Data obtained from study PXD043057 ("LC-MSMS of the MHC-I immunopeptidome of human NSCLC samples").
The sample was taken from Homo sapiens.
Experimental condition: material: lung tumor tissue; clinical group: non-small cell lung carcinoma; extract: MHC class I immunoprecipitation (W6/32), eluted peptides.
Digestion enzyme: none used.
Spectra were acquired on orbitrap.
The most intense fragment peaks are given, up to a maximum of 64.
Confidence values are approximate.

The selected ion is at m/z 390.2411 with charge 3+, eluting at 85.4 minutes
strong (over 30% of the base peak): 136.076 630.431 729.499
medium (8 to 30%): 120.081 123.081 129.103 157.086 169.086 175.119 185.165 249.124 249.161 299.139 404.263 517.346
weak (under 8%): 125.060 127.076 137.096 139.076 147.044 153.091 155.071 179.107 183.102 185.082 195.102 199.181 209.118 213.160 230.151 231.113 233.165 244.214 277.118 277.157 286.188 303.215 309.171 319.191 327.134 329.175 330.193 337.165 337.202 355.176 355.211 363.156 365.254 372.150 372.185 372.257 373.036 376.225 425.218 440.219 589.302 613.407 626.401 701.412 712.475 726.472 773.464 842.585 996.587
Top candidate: YYIVLITKR
Conf.: 99%
Close rivals: none
Formula: C57H93N13O13
Calculated mass: 1167.7016 Da
Share of listed intensity explained: 61%
Bond coverage: 7 of 8
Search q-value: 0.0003
Protein: Polyphosphoinositide phosphatase (FIG4, Q92562)
Organism: Homo sapiens
Precursor neutral mass: 1167.701 Da
Residues whose order the peaks leave open: none
Matched peaks:
imm Y	136.076
y1	175.119
IV-28 internal	185.165
IV internal	213.160
TK internal	230.151
YI-28 internal	249.161
YI internal	277.157
y2-17	286.188
a2	299.139
y2	303.215
b2	327.134
y6^2	365.254
YIV internal	376.225
y3	404.263
b3	440.219
y4	517.346
y5-17	613.407
y5	630.431
y6-17	712.475
y6	729.499
y7	842.585